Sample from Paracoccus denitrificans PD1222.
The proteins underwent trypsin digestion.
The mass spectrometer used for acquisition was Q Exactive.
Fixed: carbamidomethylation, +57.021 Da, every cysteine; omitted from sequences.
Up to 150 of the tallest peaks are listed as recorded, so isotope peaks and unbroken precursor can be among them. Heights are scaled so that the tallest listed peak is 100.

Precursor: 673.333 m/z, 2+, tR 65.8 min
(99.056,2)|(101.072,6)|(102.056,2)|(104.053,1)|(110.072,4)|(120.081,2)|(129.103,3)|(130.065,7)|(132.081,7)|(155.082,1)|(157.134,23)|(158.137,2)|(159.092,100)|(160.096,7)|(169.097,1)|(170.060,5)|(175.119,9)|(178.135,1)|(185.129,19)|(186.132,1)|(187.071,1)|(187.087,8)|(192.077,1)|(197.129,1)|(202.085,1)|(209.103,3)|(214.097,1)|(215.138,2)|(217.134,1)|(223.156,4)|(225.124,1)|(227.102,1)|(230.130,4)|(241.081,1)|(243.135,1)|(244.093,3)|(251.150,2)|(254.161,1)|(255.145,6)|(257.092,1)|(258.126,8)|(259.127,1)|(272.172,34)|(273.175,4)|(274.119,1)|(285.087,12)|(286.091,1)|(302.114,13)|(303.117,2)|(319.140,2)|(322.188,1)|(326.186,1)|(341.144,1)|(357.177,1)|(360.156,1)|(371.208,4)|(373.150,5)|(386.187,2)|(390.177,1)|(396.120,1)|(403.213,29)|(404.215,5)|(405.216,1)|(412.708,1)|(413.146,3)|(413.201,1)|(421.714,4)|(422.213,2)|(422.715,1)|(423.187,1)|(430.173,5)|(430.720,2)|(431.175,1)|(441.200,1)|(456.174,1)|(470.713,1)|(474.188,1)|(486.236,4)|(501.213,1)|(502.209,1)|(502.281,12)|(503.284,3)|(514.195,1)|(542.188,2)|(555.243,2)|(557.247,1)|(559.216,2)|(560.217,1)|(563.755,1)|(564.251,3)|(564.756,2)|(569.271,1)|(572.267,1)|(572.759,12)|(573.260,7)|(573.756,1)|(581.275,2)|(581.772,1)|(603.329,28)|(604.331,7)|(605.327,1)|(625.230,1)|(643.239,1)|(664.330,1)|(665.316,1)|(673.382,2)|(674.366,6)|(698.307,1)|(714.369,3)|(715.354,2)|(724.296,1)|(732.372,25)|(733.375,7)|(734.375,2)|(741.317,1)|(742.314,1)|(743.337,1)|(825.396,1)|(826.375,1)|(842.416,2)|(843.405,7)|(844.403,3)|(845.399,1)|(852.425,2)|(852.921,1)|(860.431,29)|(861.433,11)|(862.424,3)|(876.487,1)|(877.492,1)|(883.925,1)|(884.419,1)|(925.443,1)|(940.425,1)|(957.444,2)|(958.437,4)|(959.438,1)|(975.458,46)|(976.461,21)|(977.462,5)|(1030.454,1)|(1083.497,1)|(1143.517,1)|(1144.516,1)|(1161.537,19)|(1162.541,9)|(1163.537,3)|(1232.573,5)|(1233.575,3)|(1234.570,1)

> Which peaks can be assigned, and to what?
159.092 = W immonium; 975.458 = y8; 272.172 = y2; 403.213 = y3; 860.431 = y7; 603.329 = y5; 732.372 = y6; 157.134 = a2; 976.461 = y8 iso1; 1161.537 = y9; 185.129 = b2; 302.114 = WD internal; 572.759 = y9-17^2+; 502.281 = y4; 861.433 = y7 iso1; 1162.541 = y9 iso1; 175.119 = y1; 258.126 = AW internal; 733.375 = y6 iso1; 843.405 = y7-17; 604.331 = y5 iso1; 160.096 = W immonium iso1; 573.260 = y9-17^2+ iso1; 101.072 = Q immonium; 255.145 = y2-17; 1232.573 = y10; 404.215 = y3 iso1; 977.462 = y8 iso2; 373.150 = AWD internal; 430.173 = WDQ internal; 230.130 = AW-28 internal; 486.236 = b4; 958.437 = y8-17; 273.175 = y2 iso1; 371.208 = b3; 421.714 = y7-18^2+; 503.284 = y4 iso1; 1233.575 = y10 iso1; 844.403 = y7-17 iso1; 244.093 = DQ internal; 1163.537 = y9 iso2; 957.444 = y8-18; 842.416 = y7-18; 581.275 = y9^2+; 559.216 = WDQE internal; 422.213 = y7-18^2+ iso1; 303.117 = WD internal iso1; 102.056 = E immonium; 430.720 = y7^2+; 386.187 = y3-17; 734.375 = y6 iso2; 158.137 = a2 iso1; 959.438 = y8-17 iso1; 581.772 = y9^2+ iso1; 186.132 = b2 iso1; 274.119 = WD-28 internal; 826.375 = b7-18; 259.127 = AW internal iso1; 104.053 = M immonium; 1144.516 = y9-17; 664.330 = precursor-18^2+; 1143.517 = y9-18; 431.175 = WDQ internal iso1; 572.267 = y9-18^2+; 1234.570 = y10 iso2; 743.337 = b6; 422.715 = y7-18^2+ iso2; 501.213 = AWDQ internal; 254.161 = y2-18; 925.443 = b8-18; 560.217 = WDQE internal iso1; 845.399 = y7-17 iso2; 405.216 = y3 iso2

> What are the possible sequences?
LAWDQETVMPR (confidence 0.99)

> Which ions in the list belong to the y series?
y1, y2, y3, y4, y5, y6, y7, y8, y9 and y10.

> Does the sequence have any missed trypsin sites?
Zero missed sites.

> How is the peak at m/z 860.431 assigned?
m/z 860.431, ion y7, the last 7 residues (QETVMPR), charge 1+.